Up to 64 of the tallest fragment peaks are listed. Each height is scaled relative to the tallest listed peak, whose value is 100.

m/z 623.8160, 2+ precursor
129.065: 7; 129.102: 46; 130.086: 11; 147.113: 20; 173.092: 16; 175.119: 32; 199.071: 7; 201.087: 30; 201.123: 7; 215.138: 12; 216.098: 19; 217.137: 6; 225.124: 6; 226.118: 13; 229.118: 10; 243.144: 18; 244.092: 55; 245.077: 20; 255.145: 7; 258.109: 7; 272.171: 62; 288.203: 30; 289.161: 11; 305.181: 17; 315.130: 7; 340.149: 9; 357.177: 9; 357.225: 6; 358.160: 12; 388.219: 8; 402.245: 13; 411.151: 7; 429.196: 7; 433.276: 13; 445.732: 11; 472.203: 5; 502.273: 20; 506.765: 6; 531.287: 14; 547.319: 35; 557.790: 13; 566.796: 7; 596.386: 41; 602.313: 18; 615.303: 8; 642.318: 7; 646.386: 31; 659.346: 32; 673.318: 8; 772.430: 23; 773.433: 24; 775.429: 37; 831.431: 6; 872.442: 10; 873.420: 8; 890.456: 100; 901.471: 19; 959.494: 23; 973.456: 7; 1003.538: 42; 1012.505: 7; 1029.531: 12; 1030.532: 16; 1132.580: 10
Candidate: [+43.0058]-AELDEVNKSAK (99%)
Mass error: -2.1 ppm
Share of listed intensity explained: 52%
Cleavages seen: 9 of 10
Protein match: Lamin-B2 (LMNB2, Q03252)
Location: 126-136
Taxon: Homo sapiens
Interpreted peaks:
129.102  y1-H2O
130.086  y1-NH3
147.113  y1
201.123  y2-NH3
216.098  a2
229.118  int. LD
243.144  int. NK
244.092  b2
245.077  int. DE
305.181  y3
340.149  int. ELD-H2O
357.177  b3
358.160  int. ELD
388.219  y7++
433.276  y4
445.732  y8++
472.203  b4
502.273  y9++
547.319  y5
557.790  y10-H2O++
566.796  y10++
615.303  precursor-NH3++
646.386  y6
775.429  y7
872.442  y8-H2O
890.456  y8
1003.538  y9
1132.580  y10

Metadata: Source species: Homo sapiens. Sample details: clinical group: histologically normal; time: fetal; material: testis; extract: basic reversed-phase peptide fractionation; method: basic reversed-phase fractionation, LTQ Orbitrap Elite; fraction: 03. Protease used: trypsin. Fragmentation | HCD.